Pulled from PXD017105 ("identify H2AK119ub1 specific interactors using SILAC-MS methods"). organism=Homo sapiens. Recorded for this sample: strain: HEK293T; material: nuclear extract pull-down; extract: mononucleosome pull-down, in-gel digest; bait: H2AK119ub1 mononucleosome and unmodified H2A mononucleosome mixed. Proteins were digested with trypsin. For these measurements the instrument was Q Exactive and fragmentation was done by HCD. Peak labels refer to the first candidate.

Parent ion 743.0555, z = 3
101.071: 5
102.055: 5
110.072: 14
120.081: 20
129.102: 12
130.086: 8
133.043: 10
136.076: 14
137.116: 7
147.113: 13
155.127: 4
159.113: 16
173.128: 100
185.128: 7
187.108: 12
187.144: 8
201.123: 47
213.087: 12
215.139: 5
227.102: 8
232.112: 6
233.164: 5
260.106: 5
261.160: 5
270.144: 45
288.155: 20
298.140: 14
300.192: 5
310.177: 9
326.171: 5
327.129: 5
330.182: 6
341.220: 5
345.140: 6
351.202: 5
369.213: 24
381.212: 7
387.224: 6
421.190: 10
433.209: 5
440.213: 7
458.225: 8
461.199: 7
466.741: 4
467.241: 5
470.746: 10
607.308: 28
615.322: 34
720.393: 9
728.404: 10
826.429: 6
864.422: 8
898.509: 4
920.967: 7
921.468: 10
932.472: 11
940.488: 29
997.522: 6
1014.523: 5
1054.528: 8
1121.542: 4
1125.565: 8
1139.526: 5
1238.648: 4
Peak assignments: nothing assigned
Peptide call: unknown